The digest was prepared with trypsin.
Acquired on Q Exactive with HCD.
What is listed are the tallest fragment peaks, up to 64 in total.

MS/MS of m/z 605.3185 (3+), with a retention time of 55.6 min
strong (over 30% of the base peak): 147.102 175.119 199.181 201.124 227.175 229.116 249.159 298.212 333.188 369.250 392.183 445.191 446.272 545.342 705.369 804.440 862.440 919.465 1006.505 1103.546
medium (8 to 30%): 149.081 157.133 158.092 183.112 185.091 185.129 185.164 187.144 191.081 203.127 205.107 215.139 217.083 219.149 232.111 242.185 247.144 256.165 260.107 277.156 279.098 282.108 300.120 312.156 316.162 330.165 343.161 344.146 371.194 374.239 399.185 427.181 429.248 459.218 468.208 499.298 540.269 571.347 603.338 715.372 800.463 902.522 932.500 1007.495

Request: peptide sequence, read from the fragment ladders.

With a charge of 3+, the precursor at m/z 605.3185 amounts to 1812.934 Da as a neutral molecule.

y series read C-terminus first; origin at water plus a proton (19.018):
y1 175.119: +156.101 = R
y3 333.188: +158.069 = possibly A + S, or G + T
y4 446.272: +113.084 = L/I
y5 545.342: +99.070 = V
y6 705.369: +160.027 = C(+57.02)
y7 804.440: +99.071 = V
y8 919.465: +115.025 = D
y9 1006.505: +87.040 = S
y10 1103.546: +97.041 = P
Remaining mass between the last y ion and MH+: 710.39 = a gap (residues unknown)

Stepping through the b ions from the N-terminus, beginning from a proton (1.007):
b2 227.175: +226.168 = possibly L/I + L/I
b3 298.212: +71.037 = A
b4 369.250: +71.038 = A

b 369.250 plus y 1103.546 differs from the neutral mass plus two protons by 342.15 = a gap (residues unknown)

The steps fix <gap 226.168>AA<gap 342.15>PSDVC(+57.02)VL<gap 158.069>R, where a mass stands for residues that they leave open. Read L as L or I.

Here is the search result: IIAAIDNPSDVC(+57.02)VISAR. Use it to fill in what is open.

226.168 Da is II, whose residues add up to 226.168.
342.15 Da is IDN, whose residues add up to 342.154.
158.069 Da is SA, whose residues add up to 158.069.
Total: 1812.940 Da calculated, 1812.934 Da from the precursor.

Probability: 0.99
Interpreted peaks: 175.12: y1; 333.19: y3; 446.27: y4; 545.34: y5; 705.37: y6; 804.44: y7; 919.47: y8; 1006.51: y9; 1103.55: y10; 227.18: b2; 298.21: b3; 369.25: b4; 158.09: y1-NH3; 316.16: y3-NH3; 429.25: y4-NH3; 199.18: a2; 157.13: internal IA-CO; 183.11: internal IS-H2O; 185.09: internal PS; 185.13: internal IA; 201.12: internal IS; 229.12: internal ID; 232.11: internal VC(+57.02)-CO; 256.17: internal IAA; 260.11: internal VC(+57.02); 282.11: internal PSD-H2O; 300.12: internal PSD; 343.16: internal IDN; 371.19: internal AAID; 399.19: internal PSDV